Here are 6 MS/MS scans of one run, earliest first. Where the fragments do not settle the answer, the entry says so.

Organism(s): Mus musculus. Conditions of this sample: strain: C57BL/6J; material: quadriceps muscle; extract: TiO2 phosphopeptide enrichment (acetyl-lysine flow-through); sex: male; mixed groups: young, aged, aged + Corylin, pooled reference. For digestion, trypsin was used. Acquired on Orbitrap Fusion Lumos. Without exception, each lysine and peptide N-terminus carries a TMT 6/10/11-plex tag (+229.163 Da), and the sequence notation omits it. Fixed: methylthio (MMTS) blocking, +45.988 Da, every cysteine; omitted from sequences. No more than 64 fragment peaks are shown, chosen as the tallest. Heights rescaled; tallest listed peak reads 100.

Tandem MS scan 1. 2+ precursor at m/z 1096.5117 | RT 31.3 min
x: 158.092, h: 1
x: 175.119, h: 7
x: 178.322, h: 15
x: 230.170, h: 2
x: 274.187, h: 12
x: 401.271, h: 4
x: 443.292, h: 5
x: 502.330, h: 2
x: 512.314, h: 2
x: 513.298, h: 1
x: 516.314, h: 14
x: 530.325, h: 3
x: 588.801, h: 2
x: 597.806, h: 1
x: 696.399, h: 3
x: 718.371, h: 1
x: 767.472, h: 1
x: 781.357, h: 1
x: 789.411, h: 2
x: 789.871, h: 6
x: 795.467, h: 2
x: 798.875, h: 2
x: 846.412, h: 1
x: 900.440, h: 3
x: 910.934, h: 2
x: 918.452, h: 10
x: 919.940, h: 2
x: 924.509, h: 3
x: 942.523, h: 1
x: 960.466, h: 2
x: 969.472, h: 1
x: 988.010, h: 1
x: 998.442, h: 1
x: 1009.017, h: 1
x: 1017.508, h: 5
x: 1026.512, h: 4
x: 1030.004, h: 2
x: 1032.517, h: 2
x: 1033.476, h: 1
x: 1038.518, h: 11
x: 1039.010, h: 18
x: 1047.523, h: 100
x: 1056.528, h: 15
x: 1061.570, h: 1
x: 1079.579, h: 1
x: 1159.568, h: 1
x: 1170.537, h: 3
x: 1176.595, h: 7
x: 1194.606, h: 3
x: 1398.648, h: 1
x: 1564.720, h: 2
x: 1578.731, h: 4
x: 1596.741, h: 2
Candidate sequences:
- GRSPS[+79.9663]VEHDEASDLEVR | 0.98
Marked peaks: 158.09 = y1-NH3 | 175.12 = y1 | 230.17 = tag ion | 274.19 = y2 | 443.29 = b2 | 502.33 = a3 | 512.31 = b3-H2O | 513.30 = b3-NH3 | 516.31 = y4 | 530.33 = b3 | 588.80 = b9-H3PO4(2+) | 696.40 = b5-H3PO4 | 718.37 = y6 | 789.41 = y7 | 789.87 = b13-H3PO4(2+) | 795.47 = b6-H3PO4 | 846.41 = b14-H3PO4(2+) | 900.44 = y8-H2O | 910.93 = b15-H3PO4(2+) | 918.45 = y8 | 924.51 = b7-H3PO4 | 960.47 = b16-H3PO4(2+) | 1033.48 = y9 | 1047.52 = prec-H3PO4(2+) | 1061.57 = b8-H3PO4 | 1170.54 = y10 | 1176.60 = b9-H3PO4 | 1398.65 = y12 | 1564.72 = y14-H3PO4 | 1578.73 = b13-H3PO4

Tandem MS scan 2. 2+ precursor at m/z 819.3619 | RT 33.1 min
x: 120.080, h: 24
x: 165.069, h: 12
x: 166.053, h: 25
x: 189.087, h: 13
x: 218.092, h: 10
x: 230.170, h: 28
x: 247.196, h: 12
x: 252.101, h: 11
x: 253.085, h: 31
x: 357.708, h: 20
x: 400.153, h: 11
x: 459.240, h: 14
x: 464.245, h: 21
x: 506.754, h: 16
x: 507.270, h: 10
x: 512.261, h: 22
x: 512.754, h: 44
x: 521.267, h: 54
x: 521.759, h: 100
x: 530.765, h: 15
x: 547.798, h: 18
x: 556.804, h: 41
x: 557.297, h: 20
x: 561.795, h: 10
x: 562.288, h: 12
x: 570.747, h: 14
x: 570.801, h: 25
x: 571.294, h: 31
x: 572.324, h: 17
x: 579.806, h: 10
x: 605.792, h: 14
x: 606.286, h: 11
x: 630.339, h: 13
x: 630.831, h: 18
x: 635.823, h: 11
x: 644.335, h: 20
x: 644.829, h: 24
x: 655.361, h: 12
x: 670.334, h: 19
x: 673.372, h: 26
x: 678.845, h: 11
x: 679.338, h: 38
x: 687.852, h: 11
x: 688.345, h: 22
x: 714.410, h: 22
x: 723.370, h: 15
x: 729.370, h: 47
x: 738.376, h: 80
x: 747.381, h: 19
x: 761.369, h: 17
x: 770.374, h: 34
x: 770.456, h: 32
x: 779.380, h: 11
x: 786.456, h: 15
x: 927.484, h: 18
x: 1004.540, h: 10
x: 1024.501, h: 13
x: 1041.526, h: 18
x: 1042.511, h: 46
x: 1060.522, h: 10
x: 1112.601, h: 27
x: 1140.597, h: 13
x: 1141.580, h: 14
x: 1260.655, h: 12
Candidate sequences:
- RAGAEGSS[+79.9663]NVFSM[+15.9949] | 0.65
- RAGAEGS[+79.9663]SNVFSM[+15.9949] | 0.30
The fragments leave the site open.
Marked peaks, taking the likeliest candidate: 120.08 = immonium F | 166.05 = y1 | 189.09 = y2-CH4SO | 230.17 = tag ion | 253.09 = y2 | 400.15 = y3 | 464.25 = b8-H3PO4(2+) | 521.27 = b9-H3PO4(2+) | 570.80 = b10-H3PO4(2+) | 644.34 = b11-H3PO4(2+) | 687.85 = b12-H3PO4(2+) | 714.41 = b5 | 770.37 = prec-H3PO4(2+) | 927.48 = b8-H3PO4 | 1041.53 = b9-H3PO4 | 1140.60 = b10-H3PO4

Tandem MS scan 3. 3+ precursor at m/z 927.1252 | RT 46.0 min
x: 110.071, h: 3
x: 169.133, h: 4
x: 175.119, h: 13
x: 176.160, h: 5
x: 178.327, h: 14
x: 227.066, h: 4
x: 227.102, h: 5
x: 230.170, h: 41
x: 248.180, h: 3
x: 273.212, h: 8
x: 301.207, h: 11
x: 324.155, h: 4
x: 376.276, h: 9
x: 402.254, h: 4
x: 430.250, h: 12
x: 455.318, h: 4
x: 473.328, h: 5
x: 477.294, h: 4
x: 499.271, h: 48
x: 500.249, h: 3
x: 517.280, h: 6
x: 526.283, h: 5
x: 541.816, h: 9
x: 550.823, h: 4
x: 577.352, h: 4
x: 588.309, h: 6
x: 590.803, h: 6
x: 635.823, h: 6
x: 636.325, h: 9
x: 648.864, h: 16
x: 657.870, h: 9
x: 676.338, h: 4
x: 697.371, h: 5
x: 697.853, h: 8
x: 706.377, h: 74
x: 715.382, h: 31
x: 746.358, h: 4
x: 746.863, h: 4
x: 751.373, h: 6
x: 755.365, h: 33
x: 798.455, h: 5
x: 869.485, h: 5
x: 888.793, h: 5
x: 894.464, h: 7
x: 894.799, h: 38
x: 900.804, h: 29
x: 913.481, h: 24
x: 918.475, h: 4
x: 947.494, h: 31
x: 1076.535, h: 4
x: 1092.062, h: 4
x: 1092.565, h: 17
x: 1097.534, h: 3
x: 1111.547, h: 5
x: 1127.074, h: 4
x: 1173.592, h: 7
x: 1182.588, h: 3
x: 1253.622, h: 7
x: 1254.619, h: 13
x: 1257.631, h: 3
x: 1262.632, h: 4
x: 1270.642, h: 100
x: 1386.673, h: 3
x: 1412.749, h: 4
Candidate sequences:
- AES[+79.9663]PKQ[+0.9840]VDDPPEPVYANVER | 0.90
Marked peaks: 175.12 = y1 | 227.10 = PE internal | 230.17 = tag ion | 273.21 = a1 | 301.21 = b1 | 324.16 = PPE internal | 402.25 = a2 | 430.25 = b2 | 455.32 = PK internal | 477.29 = b5-H3PO4(2+) | 499.27 = b3-H3PO4 | 500.25 = y4-NH3 | 526.28 = b5(2+) | 541.82 = b6-H3PO4(2+) | 588.31 = y5 | 590.80 = b6(2+) | 635.82 = y11(2+) | 636.33 = y11(2+) iso1 | 648.86 = b8-H3PO4(2+) | 697.85 = b8(2+) | 706.38 = b9-H3PO4(2+) | 746.36 = b9-H2O(2+) | 746.86 = b9-H2O(2+) iso1 | 751.37 = y6 | 755.37 = b9(2+) | 798.46 = PKQ[+0.9840]VD internal | 894.46 = prec-H3PO4(3+) | 913.48 = PKQ[+0.9840]VDD internal | 947.49 = y8 | 1076.54 = y9 | 1092.06 = y17(2+) | 1173.59 = y10 | 1253.62 = y11-NH3 | 1262.63 = b7-NH3 | 1270.64 = y11

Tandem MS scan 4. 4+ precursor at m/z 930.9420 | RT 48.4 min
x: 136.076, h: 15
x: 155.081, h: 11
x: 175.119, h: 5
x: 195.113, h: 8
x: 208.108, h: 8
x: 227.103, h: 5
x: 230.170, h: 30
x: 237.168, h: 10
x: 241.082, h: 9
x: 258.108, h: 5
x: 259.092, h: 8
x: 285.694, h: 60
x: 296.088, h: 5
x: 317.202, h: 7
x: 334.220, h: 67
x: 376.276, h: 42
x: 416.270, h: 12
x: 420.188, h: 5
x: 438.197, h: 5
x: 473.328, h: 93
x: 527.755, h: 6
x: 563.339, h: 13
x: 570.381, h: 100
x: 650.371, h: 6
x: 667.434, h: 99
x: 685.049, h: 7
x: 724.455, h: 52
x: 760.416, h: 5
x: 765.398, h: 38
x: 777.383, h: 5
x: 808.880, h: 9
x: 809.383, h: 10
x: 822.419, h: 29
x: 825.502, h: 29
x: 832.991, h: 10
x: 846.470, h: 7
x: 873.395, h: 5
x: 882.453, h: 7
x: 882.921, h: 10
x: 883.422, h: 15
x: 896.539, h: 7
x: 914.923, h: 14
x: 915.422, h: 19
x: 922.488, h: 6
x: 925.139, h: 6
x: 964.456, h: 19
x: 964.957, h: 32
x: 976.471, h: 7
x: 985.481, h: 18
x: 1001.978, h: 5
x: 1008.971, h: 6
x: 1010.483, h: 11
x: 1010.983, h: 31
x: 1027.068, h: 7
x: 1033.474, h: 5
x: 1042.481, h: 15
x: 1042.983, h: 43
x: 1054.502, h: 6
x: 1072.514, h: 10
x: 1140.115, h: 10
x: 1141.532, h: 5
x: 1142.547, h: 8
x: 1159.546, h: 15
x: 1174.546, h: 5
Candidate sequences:
- SVFSN[+0.9840]GY[+79.9663]SSPGM[+15.9949]RPDVSSPPSSSSTATGPPPK | 0.90
Marked peaks: 136.08 = immonium Y | 155.08 = PG internal | 195.11 = PP internal | 230.17 = tag ion | 237.17 = y2(2+) | 285.69 = y3(2+) | 317.20 = b1 | 334.22 = y4(2+) | 376.28 = y1 | 416.27 = b2 | 473.33 = y2 | 563.34 = b3 | 570.38 = y3 | 650.37 = b4 | 667.43 = y4 | 724.46 = y5 | 765.40 = b5 | 822.42 = b6 | 825.50 = y6 | 896.54 = y7

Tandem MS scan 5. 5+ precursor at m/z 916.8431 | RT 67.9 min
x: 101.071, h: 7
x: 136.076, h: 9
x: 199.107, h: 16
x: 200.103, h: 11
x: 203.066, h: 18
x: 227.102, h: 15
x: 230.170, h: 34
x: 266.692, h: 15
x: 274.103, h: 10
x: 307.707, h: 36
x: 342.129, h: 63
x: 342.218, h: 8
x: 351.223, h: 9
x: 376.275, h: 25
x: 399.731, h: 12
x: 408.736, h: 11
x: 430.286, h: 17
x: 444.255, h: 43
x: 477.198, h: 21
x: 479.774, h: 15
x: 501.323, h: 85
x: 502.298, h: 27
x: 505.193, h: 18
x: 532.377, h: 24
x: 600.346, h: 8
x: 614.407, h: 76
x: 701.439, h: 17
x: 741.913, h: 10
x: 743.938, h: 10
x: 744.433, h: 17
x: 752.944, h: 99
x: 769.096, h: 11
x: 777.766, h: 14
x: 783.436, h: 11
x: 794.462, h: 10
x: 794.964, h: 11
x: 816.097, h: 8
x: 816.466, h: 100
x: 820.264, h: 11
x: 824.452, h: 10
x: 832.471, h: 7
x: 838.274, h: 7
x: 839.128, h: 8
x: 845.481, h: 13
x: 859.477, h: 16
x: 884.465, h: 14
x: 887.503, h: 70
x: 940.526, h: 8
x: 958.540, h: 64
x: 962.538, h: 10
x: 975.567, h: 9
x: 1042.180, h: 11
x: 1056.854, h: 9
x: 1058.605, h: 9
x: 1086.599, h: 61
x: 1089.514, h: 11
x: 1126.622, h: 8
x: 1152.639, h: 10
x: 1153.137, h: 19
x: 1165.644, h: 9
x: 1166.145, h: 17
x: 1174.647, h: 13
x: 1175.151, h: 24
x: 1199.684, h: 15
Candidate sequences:
- TVAISDAAQLPQDYCTT[+79.9663]PGGTLFSTT[+79.9663]PGGTRIIYDRK selected as M+1 | 0.45
- TVAISDAAQLPQDY[+79.9663]CTTPGGTLFSTT[+79.9663]PGGTRIIYDRK selected as M+1 | 0.15
- TVAISDAAQLPQDYCT[+79.9663]TPGGTLFSTT[+79.9663]PGGTRIIYDRK selected as M+1 | 0.10
The fragments leave the site open.
Marked peaks, taking the likeliest candidate: 101.07 = immonium Q | 136.08 = immonium Y | 200.10 = AQ internal | 203.07 = SD internal | 230.17 = tag ion | 266.69 = y2(2+) | 274.10 = SDA internal | 376.28 = y1 | 430.29 = b2 | 501.32 = b3 | 502.30 = y11(3+) | 532.38 = y2 | 614.41 = b4 | 701.44 = b5 | 743.94 = y11-H2O(2+) | 744.43 = y11-NH3(2+) | 752.94 = y11(2+) | 794.46 = y12-H3PO4(2+) | 794.96 = y12-H3PO4(2+) iso1 | 816.10 = y20(3+) | 816.47 = b6 | 887.50 = b7 | 940.53 = b8-H2O | 958.54 = b8 | 1058.61 = a9 | 1086.60 = b9 | 1174.65 = y20-H3PO4(2+) | 1175.15 = y20-H3PO4(2+) iso1 | 1199.68 = b10

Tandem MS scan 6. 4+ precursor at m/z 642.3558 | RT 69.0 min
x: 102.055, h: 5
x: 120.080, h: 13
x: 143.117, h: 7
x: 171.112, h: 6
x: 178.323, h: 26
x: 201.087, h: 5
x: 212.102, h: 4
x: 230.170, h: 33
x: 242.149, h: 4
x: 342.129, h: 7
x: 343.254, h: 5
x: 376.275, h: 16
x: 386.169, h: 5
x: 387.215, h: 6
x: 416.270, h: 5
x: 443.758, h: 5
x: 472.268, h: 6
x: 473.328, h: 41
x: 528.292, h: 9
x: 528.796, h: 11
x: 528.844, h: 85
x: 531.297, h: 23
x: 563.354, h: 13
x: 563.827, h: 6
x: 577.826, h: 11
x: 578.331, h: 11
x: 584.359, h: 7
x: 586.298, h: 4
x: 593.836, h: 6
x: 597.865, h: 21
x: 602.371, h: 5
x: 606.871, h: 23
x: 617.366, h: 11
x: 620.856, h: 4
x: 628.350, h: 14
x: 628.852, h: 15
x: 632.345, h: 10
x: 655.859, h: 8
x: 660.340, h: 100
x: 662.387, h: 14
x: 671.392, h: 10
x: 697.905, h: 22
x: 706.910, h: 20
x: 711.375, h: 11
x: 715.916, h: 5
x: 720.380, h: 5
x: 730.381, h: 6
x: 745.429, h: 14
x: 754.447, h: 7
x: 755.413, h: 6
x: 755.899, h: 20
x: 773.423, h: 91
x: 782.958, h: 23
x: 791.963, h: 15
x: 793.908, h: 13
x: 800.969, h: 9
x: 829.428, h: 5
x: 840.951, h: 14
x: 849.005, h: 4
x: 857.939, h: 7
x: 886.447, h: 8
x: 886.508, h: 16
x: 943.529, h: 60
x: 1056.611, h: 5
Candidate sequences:
- SVN[+0.9840]EILGLAESS[+79.9663]PKEPK | 0.90
Marked peaks: 102.06 = immonium E | 143.12 = LG-CO internal | 171.11 = LG internal | 201.09 = AE internal | 230.17 = tag ion | 242.15 = GLA internal | 376.28 = y1 | 416.27 = b2 | 473.33 = y2 | 528.84 = y5(2+) | 531.30 = b3 | 563.35 = y6-H3PO4(2+) | 584.36 = y3-H2O | 602.37 = y3 | 606.87 = y7-H3PO4(2+) | 632.35 = a4 | 655.86 = y7(2+) | 660.34 = b4 | 671.39 = y8-H3PO4(2+) | 706.91 = y9-H3PO4(2+) | 711.38 = y8-H2O(2+) | 720.38 = y8(2+) | 745.43 = a5 | 755.41 = b5-H2O | 755.90 = y9(2+) | 773.42 = b5 | 791.96 = y11-H3PO4(2+) | 840.95 = y11(2+) | 886.51 = b6 | 943.53 = b7 | 1056.61 = b8